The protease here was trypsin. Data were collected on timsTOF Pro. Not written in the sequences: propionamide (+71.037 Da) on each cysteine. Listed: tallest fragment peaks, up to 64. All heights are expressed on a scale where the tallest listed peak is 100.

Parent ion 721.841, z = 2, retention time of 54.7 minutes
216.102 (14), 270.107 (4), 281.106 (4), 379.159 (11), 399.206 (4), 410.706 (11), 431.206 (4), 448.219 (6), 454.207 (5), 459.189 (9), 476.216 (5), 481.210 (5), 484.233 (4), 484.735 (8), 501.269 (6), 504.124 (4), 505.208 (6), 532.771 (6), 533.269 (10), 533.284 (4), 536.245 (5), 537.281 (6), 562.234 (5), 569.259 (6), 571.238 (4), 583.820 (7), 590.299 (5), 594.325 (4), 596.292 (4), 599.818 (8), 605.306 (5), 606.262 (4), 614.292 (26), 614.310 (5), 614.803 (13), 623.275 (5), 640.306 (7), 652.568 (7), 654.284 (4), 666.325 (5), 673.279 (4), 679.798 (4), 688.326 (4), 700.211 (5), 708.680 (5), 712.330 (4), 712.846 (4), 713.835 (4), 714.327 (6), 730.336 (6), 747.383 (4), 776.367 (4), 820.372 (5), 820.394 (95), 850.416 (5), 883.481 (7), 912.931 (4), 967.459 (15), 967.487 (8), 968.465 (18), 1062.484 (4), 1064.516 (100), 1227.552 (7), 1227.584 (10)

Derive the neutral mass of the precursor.
The expression (m/z − 1.00728) × 2 evaluates to 1441.667 Da.

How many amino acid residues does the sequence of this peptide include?
Number of residues: 12.

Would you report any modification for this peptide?
The answer is no.

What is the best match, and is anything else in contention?
  TNYPFPGETFNR (99%)

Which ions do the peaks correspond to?
216.10 is b2; 379.16 is b3; 399.21 is int. PFPG; 410.71 is y7²⁺; 448.22 is a4; 459.19 is b4-NH3; 476.22 is b4; 484.23 is y8²⁺; 532.77 is y9²⁺; 537.28 is y4; 606.26 is b5-NH3; 614.29 is y10²⁺; 623.28 is b5; 666.33 is y5; 712.85 is p-H2O²⁺; 820.39 is y7; 967.46 is y8; 968.47 is y8 iso1; 1064.52 is y9; 1227.58 is y10

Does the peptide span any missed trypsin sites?
No site was missed.

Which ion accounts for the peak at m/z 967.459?
For m/z 967.459, the assignment is y8: the last 8 residues (FPGETFNR), charge 1+.

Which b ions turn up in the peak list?
b2, b3, b4 and b5.